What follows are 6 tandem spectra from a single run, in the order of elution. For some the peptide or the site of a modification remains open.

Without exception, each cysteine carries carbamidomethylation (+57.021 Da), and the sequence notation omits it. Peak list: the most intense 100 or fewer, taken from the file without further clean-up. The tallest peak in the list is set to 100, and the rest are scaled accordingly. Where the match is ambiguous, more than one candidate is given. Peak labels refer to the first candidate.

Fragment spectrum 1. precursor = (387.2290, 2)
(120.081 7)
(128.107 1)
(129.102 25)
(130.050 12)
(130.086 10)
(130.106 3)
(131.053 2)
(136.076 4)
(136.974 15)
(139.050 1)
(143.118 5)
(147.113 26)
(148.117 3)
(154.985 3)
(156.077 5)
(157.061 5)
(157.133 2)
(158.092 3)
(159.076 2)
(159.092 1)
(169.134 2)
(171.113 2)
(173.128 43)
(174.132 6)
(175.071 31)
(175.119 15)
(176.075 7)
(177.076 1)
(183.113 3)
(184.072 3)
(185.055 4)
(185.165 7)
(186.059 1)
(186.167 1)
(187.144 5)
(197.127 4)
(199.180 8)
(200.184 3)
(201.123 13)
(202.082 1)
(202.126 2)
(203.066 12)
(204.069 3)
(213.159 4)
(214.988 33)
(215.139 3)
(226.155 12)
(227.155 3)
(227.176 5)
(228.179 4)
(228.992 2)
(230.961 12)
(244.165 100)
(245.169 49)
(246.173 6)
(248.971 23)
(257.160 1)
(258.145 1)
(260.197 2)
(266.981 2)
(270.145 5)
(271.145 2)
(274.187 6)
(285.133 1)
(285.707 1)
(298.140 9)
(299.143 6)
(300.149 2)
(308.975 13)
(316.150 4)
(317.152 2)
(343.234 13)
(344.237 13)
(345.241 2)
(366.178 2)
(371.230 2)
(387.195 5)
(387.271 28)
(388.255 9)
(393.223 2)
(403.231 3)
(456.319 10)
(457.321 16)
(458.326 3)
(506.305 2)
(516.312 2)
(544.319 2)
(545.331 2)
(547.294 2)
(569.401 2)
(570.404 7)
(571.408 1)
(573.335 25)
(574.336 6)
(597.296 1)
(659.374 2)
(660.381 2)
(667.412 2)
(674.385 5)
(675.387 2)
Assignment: unidentified
Neutral mass: 772.443 Da

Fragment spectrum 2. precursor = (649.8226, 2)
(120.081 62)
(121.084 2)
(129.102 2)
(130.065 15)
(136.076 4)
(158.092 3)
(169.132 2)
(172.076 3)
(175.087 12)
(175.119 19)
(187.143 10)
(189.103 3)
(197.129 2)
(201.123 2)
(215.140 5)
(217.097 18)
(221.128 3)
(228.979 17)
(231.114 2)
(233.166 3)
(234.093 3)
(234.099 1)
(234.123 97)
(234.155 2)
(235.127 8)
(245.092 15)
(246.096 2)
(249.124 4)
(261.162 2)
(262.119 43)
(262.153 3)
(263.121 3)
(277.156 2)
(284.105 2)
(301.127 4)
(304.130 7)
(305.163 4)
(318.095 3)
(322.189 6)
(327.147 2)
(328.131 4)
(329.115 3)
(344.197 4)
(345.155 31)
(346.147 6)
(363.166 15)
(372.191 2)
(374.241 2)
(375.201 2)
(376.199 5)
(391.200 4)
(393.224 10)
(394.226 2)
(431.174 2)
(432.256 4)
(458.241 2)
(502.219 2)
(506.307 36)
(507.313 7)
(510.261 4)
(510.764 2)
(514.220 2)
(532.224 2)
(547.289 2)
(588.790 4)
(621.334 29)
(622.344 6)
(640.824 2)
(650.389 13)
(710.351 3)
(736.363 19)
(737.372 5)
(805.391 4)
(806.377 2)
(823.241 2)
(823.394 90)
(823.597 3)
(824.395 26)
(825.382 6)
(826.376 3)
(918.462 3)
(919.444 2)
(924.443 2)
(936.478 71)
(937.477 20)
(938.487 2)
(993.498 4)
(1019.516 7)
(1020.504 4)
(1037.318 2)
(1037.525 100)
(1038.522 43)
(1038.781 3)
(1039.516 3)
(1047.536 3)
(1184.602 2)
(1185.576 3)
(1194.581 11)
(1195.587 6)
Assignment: no reliable match
Neutral mass: 1297.631 Da

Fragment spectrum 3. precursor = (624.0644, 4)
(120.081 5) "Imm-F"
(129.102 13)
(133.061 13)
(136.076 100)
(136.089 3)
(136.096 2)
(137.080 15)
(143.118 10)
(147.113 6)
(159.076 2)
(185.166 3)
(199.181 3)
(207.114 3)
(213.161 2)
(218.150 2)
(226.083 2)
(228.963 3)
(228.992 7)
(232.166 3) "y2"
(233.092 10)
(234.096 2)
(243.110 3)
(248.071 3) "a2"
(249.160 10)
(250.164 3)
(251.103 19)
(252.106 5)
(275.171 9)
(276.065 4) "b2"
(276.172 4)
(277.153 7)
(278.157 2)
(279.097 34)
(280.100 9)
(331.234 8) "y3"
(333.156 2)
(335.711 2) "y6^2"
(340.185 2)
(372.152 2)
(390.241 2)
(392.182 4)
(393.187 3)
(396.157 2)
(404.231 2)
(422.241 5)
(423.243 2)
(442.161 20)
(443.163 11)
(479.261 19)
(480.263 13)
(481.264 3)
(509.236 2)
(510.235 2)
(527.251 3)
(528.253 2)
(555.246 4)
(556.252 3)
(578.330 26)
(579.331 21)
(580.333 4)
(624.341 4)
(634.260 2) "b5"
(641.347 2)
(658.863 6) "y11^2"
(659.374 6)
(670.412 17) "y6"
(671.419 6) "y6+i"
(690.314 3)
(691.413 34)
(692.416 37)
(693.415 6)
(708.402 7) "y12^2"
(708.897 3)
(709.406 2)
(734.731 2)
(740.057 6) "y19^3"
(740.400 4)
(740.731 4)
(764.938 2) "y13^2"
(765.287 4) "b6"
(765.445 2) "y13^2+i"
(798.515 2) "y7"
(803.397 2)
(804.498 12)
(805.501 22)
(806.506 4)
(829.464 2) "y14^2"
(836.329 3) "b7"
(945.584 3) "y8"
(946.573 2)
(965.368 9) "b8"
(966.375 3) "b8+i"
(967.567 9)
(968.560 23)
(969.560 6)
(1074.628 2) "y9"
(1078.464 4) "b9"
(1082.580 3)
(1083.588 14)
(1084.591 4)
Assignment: DCSEK[+14.0157]MAELVNQEFKPLEVK[+14.0157]A (very low, 30%); alternatively DCSE[+14.0157]KMAELVNQEFKPLEVK[+14.0157]A (very low, 10%); alternatively another sequence or form (low, 60%)
Same sequence; the site is what is uncertain.
Neutral mass: 2492.228 Da

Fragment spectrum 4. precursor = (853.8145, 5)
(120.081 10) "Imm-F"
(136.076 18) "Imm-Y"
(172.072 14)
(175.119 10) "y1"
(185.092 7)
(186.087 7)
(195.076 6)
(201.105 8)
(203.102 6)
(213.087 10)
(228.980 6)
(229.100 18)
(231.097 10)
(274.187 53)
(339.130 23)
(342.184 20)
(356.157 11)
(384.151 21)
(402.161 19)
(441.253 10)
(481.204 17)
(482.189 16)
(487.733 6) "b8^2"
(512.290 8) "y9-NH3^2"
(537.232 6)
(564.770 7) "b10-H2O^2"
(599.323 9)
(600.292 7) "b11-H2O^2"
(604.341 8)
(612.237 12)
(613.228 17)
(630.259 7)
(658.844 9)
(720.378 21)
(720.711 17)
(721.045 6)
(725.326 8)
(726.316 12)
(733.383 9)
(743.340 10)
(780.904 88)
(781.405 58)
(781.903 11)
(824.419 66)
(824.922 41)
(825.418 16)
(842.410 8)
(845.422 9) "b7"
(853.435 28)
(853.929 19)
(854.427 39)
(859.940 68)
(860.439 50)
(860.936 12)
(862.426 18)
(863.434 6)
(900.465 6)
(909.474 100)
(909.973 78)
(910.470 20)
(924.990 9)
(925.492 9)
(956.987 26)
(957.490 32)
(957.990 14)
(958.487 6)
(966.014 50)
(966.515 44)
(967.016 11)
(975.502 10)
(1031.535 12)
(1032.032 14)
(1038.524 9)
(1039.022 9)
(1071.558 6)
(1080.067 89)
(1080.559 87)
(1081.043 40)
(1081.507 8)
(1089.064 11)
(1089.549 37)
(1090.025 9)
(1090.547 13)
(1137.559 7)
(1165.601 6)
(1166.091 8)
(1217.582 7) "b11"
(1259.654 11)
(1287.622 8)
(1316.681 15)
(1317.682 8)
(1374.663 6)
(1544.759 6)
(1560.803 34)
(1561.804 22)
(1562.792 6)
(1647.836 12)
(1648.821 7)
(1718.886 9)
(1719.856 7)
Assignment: YREEPGLEATAYFGLNN[+0.9840]YTYPYGSHVVMVEIVDGRPR as its M+1 isotope (very low, 30%); alternatively YREEPGLEATAYFGLN[+0.9840]NYTYPYGSHVVMVEIVDGRPR as its M+1 isotope (very low, 30%); alternatively another sequence or form (low, 40%)
Neutral mass: 4264.036 Da (M+1 peak)

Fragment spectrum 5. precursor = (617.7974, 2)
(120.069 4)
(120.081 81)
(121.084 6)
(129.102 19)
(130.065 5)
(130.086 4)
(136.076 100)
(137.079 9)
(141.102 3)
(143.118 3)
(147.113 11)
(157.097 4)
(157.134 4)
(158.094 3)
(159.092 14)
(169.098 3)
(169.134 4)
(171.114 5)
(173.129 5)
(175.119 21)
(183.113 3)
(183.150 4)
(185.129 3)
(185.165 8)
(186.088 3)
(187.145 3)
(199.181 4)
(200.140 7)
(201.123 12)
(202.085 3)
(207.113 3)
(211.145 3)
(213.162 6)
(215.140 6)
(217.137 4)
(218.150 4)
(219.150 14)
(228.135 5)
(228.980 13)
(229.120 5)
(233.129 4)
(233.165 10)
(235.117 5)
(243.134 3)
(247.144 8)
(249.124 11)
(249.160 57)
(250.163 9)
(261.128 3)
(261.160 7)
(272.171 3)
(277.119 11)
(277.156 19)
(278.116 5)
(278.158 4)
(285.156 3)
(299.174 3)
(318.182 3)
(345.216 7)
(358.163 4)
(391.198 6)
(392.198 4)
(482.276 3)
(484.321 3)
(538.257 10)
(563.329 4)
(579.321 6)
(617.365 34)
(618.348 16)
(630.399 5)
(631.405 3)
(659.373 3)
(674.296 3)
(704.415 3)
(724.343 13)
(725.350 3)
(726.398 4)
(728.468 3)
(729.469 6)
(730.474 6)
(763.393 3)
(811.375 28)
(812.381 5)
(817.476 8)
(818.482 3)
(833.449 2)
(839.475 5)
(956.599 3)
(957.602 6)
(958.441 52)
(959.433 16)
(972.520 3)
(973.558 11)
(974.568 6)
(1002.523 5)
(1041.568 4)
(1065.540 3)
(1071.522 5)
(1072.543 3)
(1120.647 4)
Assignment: none found
Neutral mass: 1233.580 Da

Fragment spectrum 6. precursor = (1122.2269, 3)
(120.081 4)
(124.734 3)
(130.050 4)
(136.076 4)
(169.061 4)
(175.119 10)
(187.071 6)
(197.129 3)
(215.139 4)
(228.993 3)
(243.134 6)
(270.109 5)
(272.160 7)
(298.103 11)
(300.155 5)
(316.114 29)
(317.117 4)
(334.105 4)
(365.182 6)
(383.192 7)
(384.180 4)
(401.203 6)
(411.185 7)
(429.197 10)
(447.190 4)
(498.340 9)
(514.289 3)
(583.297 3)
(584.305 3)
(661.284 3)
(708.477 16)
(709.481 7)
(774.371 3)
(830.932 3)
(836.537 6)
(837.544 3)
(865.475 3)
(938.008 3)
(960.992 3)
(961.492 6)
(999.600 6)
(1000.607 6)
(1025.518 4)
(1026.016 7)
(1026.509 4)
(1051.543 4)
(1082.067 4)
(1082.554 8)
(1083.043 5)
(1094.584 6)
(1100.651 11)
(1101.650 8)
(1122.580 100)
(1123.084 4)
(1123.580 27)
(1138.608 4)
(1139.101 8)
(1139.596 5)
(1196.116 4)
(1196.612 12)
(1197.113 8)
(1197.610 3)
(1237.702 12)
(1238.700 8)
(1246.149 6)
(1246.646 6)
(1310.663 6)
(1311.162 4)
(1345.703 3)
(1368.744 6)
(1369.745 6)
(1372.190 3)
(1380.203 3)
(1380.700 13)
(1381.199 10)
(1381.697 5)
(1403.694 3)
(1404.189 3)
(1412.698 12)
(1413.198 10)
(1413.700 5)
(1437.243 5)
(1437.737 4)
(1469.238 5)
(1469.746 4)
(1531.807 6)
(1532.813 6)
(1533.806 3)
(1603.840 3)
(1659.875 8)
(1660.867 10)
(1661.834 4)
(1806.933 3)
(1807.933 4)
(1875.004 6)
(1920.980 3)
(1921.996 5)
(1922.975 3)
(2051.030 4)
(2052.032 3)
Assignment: no peptide assigned
Neutral mass: 3363.659 Da

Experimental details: Proteins were cut into peptides with trypsin. Spectra from Orbitrap Exploris 480, fragmentation method HCD.